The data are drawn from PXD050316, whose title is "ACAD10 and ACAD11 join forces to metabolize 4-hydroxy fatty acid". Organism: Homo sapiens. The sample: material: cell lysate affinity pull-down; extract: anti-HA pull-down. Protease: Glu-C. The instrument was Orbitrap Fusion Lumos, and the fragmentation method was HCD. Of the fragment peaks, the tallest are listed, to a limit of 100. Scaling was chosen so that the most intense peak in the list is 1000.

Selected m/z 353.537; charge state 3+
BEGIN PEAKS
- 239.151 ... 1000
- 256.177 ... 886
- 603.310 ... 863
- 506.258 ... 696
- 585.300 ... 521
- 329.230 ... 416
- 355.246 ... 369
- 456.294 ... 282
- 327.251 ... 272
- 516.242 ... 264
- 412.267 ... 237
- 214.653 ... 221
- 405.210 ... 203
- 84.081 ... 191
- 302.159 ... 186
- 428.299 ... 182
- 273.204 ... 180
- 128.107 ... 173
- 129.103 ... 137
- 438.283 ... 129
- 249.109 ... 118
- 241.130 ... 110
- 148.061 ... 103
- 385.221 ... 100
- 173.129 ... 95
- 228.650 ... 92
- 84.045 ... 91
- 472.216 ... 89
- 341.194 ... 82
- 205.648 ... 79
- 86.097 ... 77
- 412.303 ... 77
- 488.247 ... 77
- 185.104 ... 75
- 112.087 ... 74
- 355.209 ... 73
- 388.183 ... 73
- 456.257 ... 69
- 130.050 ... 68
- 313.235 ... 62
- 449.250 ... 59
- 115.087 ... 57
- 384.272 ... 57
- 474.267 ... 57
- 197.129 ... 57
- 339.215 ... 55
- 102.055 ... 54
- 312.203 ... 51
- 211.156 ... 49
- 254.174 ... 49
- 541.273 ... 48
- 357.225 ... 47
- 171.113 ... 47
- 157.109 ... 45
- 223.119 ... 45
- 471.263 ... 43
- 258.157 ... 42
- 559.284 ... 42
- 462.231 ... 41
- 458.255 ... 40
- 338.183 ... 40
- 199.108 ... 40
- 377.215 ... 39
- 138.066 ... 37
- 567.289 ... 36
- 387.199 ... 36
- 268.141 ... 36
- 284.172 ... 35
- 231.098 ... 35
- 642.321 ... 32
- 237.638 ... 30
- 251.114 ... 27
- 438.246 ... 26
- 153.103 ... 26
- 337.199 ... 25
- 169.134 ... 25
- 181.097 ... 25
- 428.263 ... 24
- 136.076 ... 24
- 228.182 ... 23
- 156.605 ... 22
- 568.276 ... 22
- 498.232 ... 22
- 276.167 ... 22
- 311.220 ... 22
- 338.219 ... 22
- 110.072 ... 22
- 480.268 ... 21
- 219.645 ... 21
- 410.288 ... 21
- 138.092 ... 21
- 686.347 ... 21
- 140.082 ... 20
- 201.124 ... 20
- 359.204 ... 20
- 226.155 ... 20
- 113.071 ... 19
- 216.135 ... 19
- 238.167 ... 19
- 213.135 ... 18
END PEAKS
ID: VRVTPTRTE (prob. 0.99)
Modified residues: none; Molecular formula: C44H79N15O15; Monoisotopic mass: 1057.5880 Da; Source protein: Small ribosomal subunit protein uS3 (RPS3, P23396); Residues: 39-47; Species: Homo sapiens; Residues the ladder does not order: none
Peak assignments: {"239.151": "b2-NH3", "256.177": "b2", "603.310": "y5", "506.258": "y4", "585.300": "y5-H2O", "355.246": "b3", "456.294": "b4", "327.251": "a3", "405.210": "y3", "302.159": "y5++", "428.299": "a4", "438.283": "b4-H2O", "249.109": "y2", "148.061": "y1", "173.129": "int(VT-CO)", "228.650": "b4++", "84.045": "Imm-E-H2O", "341.194": "int(TRT-H2O)", "488.247": "y4-H2O", "112.087": "Imm-R-NH3", "355.209": "int(PTR)", "388.183": "y3-NH3", "456.257": "int(TPTR)", "130.050": "y1-H2O", "339.215": "int(RVT-H2O)", "102.055": "Imm-E", "357.225": "int(RVT)", "171.113": "int(TP-CO)", "471.263": "y8-H2O++", "258.157": "int(TR)", "199.108": "int(TP)", "387.199": "y3-H2O", "231.098": "y2-H2O", "337.199": "int(PTR-H2O)", "181.097": "int(TP-H2O)", "228.182": "a2", "338.219": "b3-NH3", "480.268": "y8++", "219.645": "b4-H2O++", "686.347": "y6-H2O", "201.124": "int(VT)", "359.204": "int(TRT)", "238.167": "b2-H2O"}